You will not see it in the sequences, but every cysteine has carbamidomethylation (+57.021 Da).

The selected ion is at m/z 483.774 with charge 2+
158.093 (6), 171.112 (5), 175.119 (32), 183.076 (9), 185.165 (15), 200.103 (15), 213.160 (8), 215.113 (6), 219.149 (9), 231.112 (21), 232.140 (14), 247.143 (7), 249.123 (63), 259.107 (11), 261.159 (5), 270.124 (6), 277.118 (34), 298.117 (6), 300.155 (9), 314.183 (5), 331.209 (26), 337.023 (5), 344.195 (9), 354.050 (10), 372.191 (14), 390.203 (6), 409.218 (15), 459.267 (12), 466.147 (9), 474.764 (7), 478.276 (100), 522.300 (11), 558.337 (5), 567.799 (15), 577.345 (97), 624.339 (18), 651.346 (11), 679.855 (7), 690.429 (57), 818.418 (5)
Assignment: EFIVFVGR (0.99)
Modified residues: none
Elemental formula: C47H71N11O11
Calculated mass: 965.5335 Da
Bonds covered: 6 of 7
Peak assignments: y1-NH3 at 158.093, y1 at 175.119, int(IV-CO) at 185.165, int(IV) at 213.160, y2-NH3 at 215.113, int(VF-CO) at 219.149, y2 at 232.140, int(VF) at 247.143, a2 at 249.123, b2-H2O at 259.107, int(FI) at 261.159, b2 at 277.118, y3-NH3 at 314.183, y3 at 331.209, b3-H2O at 372.191, b3 at 390.203, parent-H2O 2+ at 474.764, y4 at 478.276, y5 at 577.345, y6 at 690.429

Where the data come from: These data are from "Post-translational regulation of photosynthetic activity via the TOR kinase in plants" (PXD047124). The sample comes from Nicotiana benthamiana. Experimental condition: material: leaf; treatment: biotin labelling; time: 30 min; extract: streptavidin enrichment of biotinylated proteins. The proteins had been digested by trypsin. Instrument: Q Exactive, HCD.